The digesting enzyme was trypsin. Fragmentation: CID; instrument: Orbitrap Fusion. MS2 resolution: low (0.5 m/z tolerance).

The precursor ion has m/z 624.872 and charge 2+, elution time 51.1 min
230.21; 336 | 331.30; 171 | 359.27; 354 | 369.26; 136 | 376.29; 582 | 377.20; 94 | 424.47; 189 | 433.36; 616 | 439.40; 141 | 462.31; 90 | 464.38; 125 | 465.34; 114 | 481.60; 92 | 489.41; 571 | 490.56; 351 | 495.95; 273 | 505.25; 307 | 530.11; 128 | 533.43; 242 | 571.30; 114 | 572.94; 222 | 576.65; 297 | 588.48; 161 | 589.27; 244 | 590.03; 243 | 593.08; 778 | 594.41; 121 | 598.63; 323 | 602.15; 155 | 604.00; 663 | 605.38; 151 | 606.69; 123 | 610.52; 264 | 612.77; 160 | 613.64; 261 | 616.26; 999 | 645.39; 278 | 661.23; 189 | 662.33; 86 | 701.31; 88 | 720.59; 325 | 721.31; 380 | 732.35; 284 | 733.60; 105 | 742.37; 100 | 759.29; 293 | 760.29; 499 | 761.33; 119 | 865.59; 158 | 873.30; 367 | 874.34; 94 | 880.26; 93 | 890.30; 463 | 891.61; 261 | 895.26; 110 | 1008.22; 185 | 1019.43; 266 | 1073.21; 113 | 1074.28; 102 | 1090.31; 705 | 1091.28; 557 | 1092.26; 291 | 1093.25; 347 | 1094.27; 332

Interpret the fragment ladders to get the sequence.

For precursor m/z 624.872 and charge 2+: neutral mass 1247.729 Da.

Reading the y ions from the C-terminus, with water plus a proton (19.018) as the start:
y1 376.29: +357.27 = K(+229.16)
y2 489.41: +113.12 = L/I
y3 588.48: +99.07 = V
y4 645.39: +56.91 = G
y5 759.29: +113.90 = N
y6 890.30: +131.01 = M
Step from the last y ion to MH+: 358.44 = E with the terminal +229.16

b ions, from the N-terminus, starting at a proton (1.007):
b1 359.27: +358.26 = E with the terminal +229.16
b3 604.00: +244.73 = a gap consistent with M + N
b4 661.23: +57.23 = G
b5 760.29: +99.06 = V
b6 873.30: +113.01 = L/I
Mass difference, last b ion to MH+ minus H2O: 357.43 = K(+229.16)

Record: peptide [TMT6plex]-EMNGVLK[TMT6plex], matched; mass 1247.731 Da, calculated. The ladders do not distinguish L from I.

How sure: 99%
Fragment ions: 376.29 is y(1), 489.41 is y(2), 588.48 is y(3), 645.39 is y(4), 759.29 is y(5), 890.30 is y(6), 359.27 is b(1), 604.00 is b(3), 661.23 is b(4), 760.29 is b(5), 873.30 is b(6), 571.30 is y(3)-NH3, 462.31 is a(2), 742.37 is b(5)-H2O or y(5)-NH3, 377.20 is y(1) isotope, 662.33 is b(4) isotope, 761.33 is b(5) isotope, 874.34 is b(6) isotope